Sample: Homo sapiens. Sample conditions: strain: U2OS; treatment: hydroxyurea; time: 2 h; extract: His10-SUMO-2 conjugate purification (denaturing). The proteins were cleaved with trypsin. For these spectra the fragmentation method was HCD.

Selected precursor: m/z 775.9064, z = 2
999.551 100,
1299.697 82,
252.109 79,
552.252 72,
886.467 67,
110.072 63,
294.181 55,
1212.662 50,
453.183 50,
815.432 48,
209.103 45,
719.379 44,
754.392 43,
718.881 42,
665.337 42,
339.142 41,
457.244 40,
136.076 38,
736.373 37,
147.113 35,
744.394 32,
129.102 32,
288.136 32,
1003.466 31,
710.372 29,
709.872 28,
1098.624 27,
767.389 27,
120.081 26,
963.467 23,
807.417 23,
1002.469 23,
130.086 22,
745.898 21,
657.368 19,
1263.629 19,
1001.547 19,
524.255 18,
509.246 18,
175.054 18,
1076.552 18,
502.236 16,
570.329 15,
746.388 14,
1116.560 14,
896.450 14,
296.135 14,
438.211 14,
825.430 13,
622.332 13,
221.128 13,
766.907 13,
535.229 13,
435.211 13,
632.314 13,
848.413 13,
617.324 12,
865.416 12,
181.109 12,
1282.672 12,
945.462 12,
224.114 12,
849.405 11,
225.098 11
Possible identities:
- (+43.01)-AHSNVLAASSLYFK, 99%
PTMs: carbamylation on the N-terminus; Chemical formula: C70H107N19O21; Cleavages seen: 12 of 13; Protein: Zinc finger and BTB domain-containing protein 38 (ZBTB38, Q8NAP3); Residues: 46-59
Explained peaks: y9 999.55, y12 1299.70, b2 252.11, b5 552.25, y8 886.47, Imm-H 110.07, y2 294.18, y11 1212.66, b4 453.18, y7 815.43, y13^2 iso1 719.38, y13^2 718.88, b6 665.34, b3 339.14, y3 457.24, Imm-Y 136.08, b7 736.37, y1 147.11, y6 744.39, y1-18 129.10, y13-17^2 710.37, y13-18^2 709.87, y10 1098.62, p-17^2 767.39, Imm-F 120.08, b10-18 963.47, b8 807.42, y1-17 130.09, a5 524.26, b11-18 1076.55, y4 570.33, int HSNV 438.21, b5-17 535.23, y12-17 1282.67, a2 224.11, int HS 225.10